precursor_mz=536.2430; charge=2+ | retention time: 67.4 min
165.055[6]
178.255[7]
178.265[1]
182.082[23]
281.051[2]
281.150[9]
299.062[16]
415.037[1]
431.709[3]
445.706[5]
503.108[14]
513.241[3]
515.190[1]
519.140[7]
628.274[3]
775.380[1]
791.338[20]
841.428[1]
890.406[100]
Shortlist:
  DDFHIYVY | 99%
Elemental formula: C52H66N10O15
Calculated monoisotopic mass: 1070.4709 Da
Precursor mass error: +0.5 ppm
Matched intensity: 73%
Precursor neutral mass: 1070.471 Da
Peaks accounted for:
165.055[6] (n/a)
178.255[7] (n/a)
178.265[1] (n/a)
182.082[23] (y1)
281.051[2] (n/a)
281.150[9] (y2)
299.062[16] (n/a)
415.037[1] (n/a)
431.709[3] (n/a)
445.706[5] (b7^2+)
503.108[14] (n/a)
513.241[3] (n/a)
515.190[1] (b4)
519.140[7] (n/a)
628.274[3] (b5)
775.380[1] (n/a)
791.338[20] (b6)
841.428[1] (y6)
890.406[100] (b7)

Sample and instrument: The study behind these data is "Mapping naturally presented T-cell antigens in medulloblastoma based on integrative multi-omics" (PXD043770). Species sampled: Homo sapiens. Experimental condition: material: brain tumor tissue; clinical group: medulloblastoma; extract: HLA class I immunoprecipitation (W6/32). There was no protease digestion in this experiment. MS/MS on Orbitrap Fusion Lumos, fragmentation by CID.